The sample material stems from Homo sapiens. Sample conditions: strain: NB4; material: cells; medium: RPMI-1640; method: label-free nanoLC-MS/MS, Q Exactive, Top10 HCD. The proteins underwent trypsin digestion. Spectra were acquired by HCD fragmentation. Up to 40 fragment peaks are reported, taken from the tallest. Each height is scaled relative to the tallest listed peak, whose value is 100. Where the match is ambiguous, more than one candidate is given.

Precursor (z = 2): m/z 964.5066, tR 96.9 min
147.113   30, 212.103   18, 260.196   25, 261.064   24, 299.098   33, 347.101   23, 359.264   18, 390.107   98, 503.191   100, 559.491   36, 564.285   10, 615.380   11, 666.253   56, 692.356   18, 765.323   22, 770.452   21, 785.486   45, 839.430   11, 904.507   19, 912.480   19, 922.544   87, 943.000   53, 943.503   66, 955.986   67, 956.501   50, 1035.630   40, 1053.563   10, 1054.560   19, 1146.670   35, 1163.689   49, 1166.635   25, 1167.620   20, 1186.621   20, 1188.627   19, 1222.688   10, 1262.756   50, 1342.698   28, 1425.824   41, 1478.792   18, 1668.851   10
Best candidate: [Carbamyl]-GC[Carbamidomethyl]ELYVQLHGIQQVLK 0.99
Bond coverage: 12 of 15 | Protein's organism: Homo sapiens | Order taken from the database: G1-C2, G10-I11
Fragment matches:
  147.113 y1+
  260.196 y2+
  261.064 b2+
  359.264 y3+
  390.107 b3+
  503.191 b4+
  615.380 y5+
  666.253 b5+
  765.323 b6+
  785.486 y7+
  922.544 y8+
  955.986 precursor-NH3++
  1035.630 y9+
  1146.670 y10-NH3+
  1163.689 y10+
  1262.756 y11+
  1425.824 y12+